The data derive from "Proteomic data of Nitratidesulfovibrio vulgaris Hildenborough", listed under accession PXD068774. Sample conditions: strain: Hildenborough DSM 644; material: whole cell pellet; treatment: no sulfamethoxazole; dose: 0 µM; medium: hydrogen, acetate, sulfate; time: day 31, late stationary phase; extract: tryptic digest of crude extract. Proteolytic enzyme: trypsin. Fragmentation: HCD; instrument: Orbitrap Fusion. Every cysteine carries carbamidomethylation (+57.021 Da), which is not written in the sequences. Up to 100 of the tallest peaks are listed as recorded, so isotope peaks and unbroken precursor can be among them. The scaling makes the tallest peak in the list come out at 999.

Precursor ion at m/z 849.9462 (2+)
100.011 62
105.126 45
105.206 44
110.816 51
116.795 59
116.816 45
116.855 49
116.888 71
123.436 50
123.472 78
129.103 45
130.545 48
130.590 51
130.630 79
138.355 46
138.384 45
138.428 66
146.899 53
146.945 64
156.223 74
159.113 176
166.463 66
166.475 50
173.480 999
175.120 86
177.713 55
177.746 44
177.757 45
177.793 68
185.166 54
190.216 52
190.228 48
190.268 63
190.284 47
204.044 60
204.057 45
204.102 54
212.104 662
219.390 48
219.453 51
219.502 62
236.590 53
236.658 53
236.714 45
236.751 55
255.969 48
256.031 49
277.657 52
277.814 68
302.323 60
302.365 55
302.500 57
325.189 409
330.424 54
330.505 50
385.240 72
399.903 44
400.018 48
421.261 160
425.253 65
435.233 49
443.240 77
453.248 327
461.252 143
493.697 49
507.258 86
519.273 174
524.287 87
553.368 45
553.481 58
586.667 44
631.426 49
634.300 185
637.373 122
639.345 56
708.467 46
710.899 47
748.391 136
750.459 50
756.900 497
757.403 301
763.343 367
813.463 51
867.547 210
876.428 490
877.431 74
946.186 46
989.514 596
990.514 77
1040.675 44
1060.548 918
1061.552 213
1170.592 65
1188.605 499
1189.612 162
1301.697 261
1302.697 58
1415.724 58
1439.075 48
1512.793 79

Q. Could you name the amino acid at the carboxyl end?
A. R (arginine).

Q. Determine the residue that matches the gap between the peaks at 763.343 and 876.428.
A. A gap of 113.085 fits leucine or isoleucine (L/I), residue mass 113.084.

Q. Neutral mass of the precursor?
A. First m/z − 1.00728, then × 2: 1697.878 Da.

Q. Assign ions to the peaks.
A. y_1 +R at 175.120, y_4 +CLA at 519.273, y_5 +D at 634.300, y_6 +E at 763.343, y_7 +L at 876.428, y_8 +L at 989.514, y_9 +A at 1060.548, y_10 +Q at 1188.605, y_11 +L at 1301.697, y_12 +N at 1415.724, y_13 +P at 1512.793, y_13^2 at 756.900, b_6 at 639.345, y_10-18 at 1170.592, y_13-17^2 at 748.391, a_2 at 159.113, PNL internal at 325.189, PNLQ internal at 453.248, PNLQA internal at 524.287, PNLQAL internal at 637.373, y_13^2 13C at 757.403, y_7 13C at 877.431, y_8 13C at 990.514, y_9 13C at 1061.552, y_10 13C at 1189.612, y_11 13C at 1302.697

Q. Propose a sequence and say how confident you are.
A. SVPNLQALLEDCLAR [99%]

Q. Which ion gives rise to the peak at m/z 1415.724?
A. Ion y_12 is the peak at m/z 1415.724: the last 12 residues (NLQALLEDCLAR), charge 1+.

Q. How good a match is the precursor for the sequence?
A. The calculated m/z is 849.9458, so the error is +0.5 ppm.

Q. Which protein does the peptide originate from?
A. Radical SAM domain protein (DVU_1432, Q72C52), residues 280 to 294.

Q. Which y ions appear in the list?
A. y1, y4, y5, y6, y7, y8, y9, y10, y11, y12 and y13.